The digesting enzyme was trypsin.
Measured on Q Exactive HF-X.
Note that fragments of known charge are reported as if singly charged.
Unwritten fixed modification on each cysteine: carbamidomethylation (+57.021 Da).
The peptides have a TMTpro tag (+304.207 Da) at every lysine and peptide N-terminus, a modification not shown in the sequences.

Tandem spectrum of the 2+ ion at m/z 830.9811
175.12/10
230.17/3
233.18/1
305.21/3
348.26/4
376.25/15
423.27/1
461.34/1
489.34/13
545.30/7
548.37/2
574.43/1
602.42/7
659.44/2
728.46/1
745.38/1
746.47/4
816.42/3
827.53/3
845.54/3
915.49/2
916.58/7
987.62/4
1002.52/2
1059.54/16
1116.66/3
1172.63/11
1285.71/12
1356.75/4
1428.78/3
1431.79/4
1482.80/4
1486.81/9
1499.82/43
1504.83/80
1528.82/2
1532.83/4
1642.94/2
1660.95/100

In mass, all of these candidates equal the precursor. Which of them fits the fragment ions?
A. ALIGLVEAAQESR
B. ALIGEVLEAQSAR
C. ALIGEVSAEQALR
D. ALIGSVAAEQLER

Choice D, ALIGSVAAEQLER. Matched ions (b and y): 9 for A, 9 for B, 9 for C and 18 for D.

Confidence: 99%
Identified fragments: 1660.95 -> precursor, 1059.54 -> y10, 376.25 -> b1, 489.34 -> b2, 1285.71 -> y12, 1172.63 -> y11, 175.12 -> y1, 916.58 -> b7, 602.42 -> b3, 545.30 -> y4, 746.47 -> b5, 348.26 -> a1, 987.62 -> b8, 845.54 -> b6, 1116.66 -> b9, 816.42 -> y7, 827.53 -> b6-H2O, 305.21 -> intact tag, 1002.52 -> y9, 659.44 -> b4, 915.49 -> y8, 745.38 -> y6, 461.34 -> a2, 728.46 -> b5-H2O, 574.43 -> a3